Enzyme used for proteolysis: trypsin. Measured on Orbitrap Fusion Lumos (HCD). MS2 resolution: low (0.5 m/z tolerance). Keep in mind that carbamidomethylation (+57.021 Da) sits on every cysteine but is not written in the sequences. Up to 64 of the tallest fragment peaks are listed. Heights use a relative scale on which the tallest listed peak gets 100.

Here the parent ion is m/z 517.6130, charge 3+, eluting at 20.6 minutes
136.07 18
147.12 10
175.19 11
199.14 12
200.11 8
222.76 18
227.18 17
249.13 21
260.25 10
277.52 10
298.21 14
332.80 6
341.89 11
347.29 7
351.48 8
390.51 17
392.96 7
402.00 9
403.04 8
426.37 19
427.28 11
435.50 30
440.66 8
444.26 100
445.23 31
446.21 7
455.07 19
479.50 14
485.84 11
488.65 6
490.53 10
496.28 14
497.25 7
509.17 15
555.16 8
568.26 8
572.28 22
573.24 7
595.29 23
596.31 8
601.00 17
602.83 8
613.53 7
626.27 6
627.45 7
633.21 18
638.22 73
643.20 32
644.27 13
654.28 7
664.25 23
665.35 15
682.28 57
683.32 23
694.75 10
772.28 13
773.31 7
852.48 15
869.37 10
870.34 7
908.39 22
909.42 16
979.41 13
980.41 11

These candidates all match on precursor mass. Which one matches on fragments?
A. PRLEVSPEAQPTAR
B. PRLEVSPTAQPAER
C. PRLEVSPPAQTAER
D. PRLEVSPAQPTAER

A, namely PRLEVSPEAQPTAR. Match counts for b and y ions: 21 for A, 12 for B, 11 for C and 13 for D.

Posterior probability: 99%
Identified fragments:
347.29  y3
444.26  y4
222.76  y4++
572.28  y5
643.20  y6
772.28  y7
869.37  y8
435.50  y8++
496.28  b4
595.29  b5
298.21  b5++
682.28  b6
341.89  b6++
908.39  b8
979.41  b9
490.53  b9++
602.83  b11++
555.16  y5-NH3
626.27  y6-NH3
654.28  a6
175.19  y1 or b3-H2O++
445.23  y4 iso1
573.24  y5 iso1
596.31  b5 iso1
644.27  y6 iso1
683.32  b6 iso1
773.31  y7 iso1
870.34  y8 iso1
909.42  b8 iso1